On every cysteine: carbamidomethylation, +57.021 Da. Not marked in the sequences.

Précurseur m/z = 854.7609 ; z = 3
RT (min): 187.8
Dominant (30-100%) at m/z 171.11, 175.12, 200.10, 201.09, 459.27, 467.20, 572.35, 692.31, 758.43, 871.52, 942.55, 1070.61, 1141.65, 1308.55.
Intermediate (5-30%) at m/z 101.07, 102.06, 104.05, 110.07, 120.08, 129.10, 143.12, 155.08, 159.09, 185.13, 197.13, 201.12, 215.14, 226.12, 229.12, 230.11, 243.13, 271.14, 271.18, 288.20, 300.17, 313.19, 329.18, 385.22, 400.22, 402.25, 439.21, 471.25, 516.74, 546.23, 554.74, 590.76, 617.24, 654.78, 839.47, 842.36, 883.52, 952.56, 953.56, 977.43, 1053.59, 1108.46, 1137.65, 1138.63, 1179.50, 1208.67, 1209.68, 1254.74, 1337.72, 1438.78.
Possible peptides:
- ANSGHPGAPMGMAEIAQALWLGNLR 0.99
Modifications: none | Calculated mass: 2561.2631 Da | Precursor error: -0.9 ppm | Share of listed intensity explained: 79% | Bond coverage: 16 of 24 | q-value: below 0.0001 | Protein: Transketolase (tkt, A0ABR4R9H4) | Residues: 37-61
Fragment matches: 101.07: imm. Q; 102.06: imm. E; 104.05: imm. M; 110.07: imm. H; 143.12: int(LG-CO); 155.08: int(PG); 159.09: imm. W; 171.11: int(LG); 175.12: y1; 185.13: int(IA); 200.10: int(AQ); 201.09: int(AE); 215.14: int(EI-CO); 226.12: int(PGA); 243.13: int(EI); 271.14: int(AQA); 271.18: y2-NH3; 288.20: y2; 300.17: int(LW); 313.19: int(IAQ); 385.22: y3-NH3; 402.25: y3; 439.21: a5; 459.27: y4; 467.20: b5; 546.23: b12-NH3++; 554.74: b12++; 572.35: y5; 617.24: int(PMGMAE); 654.78: b14++; 692.31: b8; 758.43: y6; 871.52: y7; 942.55: y8; 977.43: b11; 1053.59: y9-NH3; 1070.61: y9; 1108.46: b12; 1141.65: y10; 1179.50: b13; 1254.74: y11; 1308.55: b14

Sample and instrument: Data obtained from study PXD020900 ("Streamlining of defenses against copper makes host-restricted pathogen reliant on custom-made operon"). Material from Bordetella bronchiseptica was analysed. The protein sample was treated with trypsin for digestion. Data acquired on Q Exactive.